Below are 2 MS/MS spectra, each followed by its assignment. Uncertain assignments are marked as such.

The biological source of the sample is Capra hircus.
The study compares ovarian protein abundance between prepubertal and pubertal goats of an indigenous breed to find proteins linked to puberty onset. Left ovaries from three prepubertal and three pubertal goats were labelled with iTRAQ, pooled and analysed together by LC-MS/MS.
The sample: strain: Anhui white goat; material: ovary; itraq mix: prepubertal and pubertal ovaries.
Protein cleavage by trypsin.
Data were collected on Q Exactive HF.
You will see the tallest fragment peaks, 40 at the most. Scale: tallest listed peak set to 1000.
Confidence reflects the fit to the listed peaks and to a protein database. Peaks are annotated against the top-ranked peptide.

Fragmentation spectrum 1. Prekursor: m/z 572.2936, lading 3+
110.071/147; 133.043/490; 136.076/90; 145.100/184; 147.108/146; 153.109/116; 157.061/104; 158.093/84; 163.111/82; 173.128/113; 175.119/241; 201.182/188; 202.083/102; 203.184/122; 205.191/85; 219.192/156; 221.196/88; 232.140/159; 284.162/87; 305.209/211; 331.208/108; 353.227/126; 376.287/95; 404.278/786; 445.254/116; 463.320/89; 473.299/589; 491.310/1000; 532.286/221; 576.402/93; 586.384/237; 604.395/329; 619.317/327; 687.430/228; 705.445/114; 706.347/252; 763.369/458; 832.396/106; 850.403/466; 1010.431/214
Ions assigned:
ion	m/z
y1+	175.12
y2+	232.14
y3+	331.21
y4+	445.25
y5+	532.29
y6+	619.32
y7+	706.35
y8+	763.37
y9+	850.40
y10+	1010.43
b1+	404.28
b2+	491.31
b3+	604.40
b4+	705.45
y1-NH3+	158.09
y9-H2O+	832.40
b2-H2O+	473.30
b3-H2O+	586.38
b4-H2O+	687.43
a1+	376.29
a2+	463.32
a3+	576.40
internal-SN	202.08
imm C(cam)	133.04
Best candidate: [+304.2054]-VSITC[+57.0215]SGSSSNVGR 0.75; something unlisted 0.25

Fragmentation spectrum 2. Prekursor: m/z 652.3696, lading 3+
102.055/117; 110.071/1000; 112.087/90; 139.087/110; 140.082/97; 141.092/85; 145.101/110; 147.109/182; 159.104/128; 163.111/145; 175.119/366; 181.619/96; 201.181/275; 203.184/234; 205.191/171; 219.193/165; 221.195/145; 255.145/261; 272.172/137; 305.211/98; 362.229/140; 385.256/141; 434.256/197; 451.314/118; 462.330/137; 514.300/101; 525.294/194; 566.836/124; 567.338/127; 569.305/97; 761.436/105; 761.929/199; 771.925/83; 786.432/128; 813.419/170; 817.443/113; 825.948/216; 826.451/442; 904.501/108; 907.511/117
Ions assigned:
ion	m/z
y1+	175.12
y2+	272.17
y3+	385.26
y4+	514.30
y6++	566.84
y9++	761.44
b1+	434.26
y2-NH3+	255.15
imm E	102.06
imm R-NH3	112.09
whole tag	305.21
y6++ M+1	567.34
Best candidate: [+304.2054]-EFLEK[+304.2054]E[+57.0215]ELPR 0.80; [+304.2054]-EFLE[+57.0215]K[+304.2054]EELPR 0.05; something unlisted 0.15
Localization is not certain.